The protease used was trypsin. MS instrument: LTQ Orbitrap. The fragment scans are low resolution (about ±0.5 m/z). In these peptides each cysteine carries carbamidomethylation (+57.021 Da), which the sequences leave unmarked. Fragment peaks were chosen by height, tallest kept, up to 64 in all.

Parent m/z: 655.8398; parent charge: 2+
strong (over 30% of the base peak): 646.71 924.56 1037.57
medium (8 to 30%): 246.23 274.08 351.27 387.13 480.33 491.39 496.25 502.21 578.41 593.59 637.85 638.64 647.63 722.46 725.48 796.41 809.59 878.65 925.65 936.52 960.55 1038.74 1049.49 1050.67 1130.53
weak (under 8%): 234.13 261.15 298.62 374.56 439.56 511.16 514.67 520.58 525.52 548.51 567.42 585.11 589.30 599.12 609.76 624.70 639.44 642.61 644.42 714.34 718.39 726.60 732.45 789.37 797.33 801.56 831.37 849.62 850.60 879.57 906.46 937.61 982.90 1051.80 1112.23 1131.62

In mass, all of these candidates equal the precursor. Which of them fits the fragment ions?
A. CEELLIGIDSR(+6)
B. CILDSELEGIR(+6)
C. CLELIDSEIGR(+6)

CILDSELEGIR(+6), listed as B.

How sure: near certain
Fragment annotation: 351.27 -> y_3 +GIR(+6), 480.33 -> y_4 +E, 593.59 -> y_5 +L, 722.46 -> y_6 +E, 809.59 -> y_7 +S, 924.56 -> y_8 +D, 1037.57 -> y_9 +L, 274.08 -> b_2 +CI, 387.13 -> b_3 +L, 502.21 -> b_4 +D, 589.30 -> b_5 +S, 718.39 -> b_6 +E, 831.37 -> b_7 +L, 960.55 -> b_8 +E, 1130.53 -> b_10 +GI, 906.46 -> y_8-H2O, 246.23 -> a_2, 646.71 -> p-H2O++, 925.65 -> y_8 isotope, 1038.74 -> y_9 isotope, 1131.62 -> b_10 isotope